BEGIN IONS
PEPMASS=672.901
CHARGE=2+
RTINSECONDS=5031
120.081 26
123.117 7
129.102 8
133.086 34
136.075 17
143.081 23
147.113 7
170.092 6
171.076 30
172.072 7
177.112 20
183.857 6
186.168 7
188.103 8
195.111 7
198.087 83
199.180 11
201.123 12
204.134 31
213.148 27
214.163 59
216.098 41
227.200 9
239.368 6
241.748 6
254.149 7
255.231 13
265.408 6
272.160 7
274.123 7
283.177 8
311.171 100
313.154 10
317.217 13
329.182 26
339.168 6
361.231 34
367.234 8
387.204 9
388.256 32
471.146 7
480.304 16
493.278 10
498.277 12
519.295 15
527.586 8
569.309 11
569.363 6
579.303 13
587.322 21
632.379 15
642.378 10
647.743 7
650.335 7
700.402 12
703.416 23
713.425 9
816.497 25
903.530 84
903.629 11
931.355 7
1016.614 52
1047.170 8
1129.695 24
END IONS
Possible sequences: {"(+57.02)-GTLISLALMAIGK": "65%", "other": "35%"}
Fragment matches: {"b3-H2O+": 311.171, "y9+": 903.530, "b2-H2O+": 198.087, "y10+": 1016.614, "b2+": 216.098, "y4+": 388.256, "y2+": 204.134, "b3+": 329.182, "y8+": 816.497, "y11+": 1129.695, "y7+": 703.416, "y5+": 519.295, "y6+": 632.379, "y3+": 317.217, "int. IS": 201.123, "b6+": 642.378, "int. ALMA": 387.204, "b7+": 713.425, "y1-H2O+": 129.102, "a2+": 188.103, "int. SLA": 272.160, "y1+": 147.113, "int. SLA-H2O": 254.149}

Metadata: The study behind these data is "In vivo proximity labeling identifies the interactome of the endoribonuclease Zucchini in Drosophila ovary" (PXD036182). The specimen is from Drosophila melanogaster. TurboID proximity labeling in Drosophila ovaries was used to map the proximal proteome of the piRNA biogenesis endoribonuclease Zucchini (Zuc). Biotinylated peptides from ovaries expressing Zuc-TurboID were compared with a control TurboID construct, here a nuclear export signal (NES) TurboID. Digestion: trypsin. Fragmentation was carried out by HCD, with Orbitrap Eclipse as the instrument.